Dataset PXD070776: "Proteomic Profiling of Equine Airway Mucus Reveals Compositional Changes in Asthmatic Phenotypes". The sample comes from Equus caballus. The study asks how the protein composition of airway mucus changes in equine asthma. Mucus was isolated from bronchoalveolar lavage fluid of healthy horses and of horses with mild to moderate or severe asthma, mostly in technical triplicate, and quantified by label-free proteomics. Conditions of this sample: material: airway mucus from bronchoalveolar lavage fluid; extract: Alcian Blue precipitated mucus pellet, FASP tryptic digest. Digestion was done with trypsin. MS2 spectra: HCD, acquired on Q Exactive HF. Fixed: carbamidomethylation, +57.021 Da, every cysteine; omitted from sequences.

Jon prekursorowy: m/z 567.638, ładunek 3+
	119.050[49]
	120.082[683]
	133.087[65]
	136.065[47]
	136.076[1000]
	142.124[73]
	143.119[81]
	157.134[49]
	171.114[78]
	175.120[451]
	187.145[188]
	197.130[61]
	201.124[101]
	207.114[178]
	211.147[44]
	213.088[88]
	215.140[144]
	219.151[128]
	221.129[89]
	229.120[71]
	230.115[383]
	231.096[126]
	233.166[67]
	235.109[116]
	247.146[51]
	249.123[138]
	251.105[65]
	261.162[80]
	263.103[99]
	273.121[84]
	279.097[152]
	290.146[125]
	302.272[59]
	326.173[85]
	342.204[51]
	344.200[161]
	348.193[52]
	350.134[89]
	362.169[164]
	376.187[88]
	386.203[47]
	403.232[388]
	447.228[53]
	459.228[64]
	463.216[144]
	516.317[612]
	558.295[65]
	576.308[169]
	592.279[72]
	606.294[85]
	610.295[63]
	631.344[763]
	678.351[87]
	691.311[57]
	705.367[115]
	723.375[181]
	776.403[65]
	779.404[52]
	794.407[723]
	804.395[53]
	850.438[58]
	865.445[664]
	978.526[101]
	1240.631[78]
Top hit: ITFVDFLAYDLLDR [almost certain, 99%]
Modifications: none
Formula: C81H121N17O23
Calculated mass: 1699.8821 Da
Matched intensity: 80%
From protein: Glutathione S-transferase (F6Z2I7)
Stretches of unproven order: I1-T2, F3-V4
Peak labels:
mz,ion
120.082,immonium F
136.076,immonium Y
175.120,y1
187.145,a2
197.130,b2-H2O
201.124,int. DL-CO
207.114,int. AY-CO
215.140,b2
219.151,int. FV-CO
221.129,int. TF-CO
229.120,int. DL
233.166,int. FL-CO
235.109,int. AY
247.146,int. FV
249.123,int. TF
251.105,int. YD-CO
261.162,int. FL
263.103,int. DF
273.121,y2-NH3
279.097,int. YD
290.146,y2
342.204,int. DLL
344.200,b3-H2O
348.193,int. TFV
350.134,int. AYD
376.187,int. DFL
386.203,y3-NH3
403.232,y3
447.228,int. DFLA
516.317,y4
558.295,b5-H2O
576.308,b5
631.344,y5
705.367,b6-H2O
723.375,b6
776.403,y6-H2O
794.407,y6
865.445,y7
978.526,y8
1240.631,y10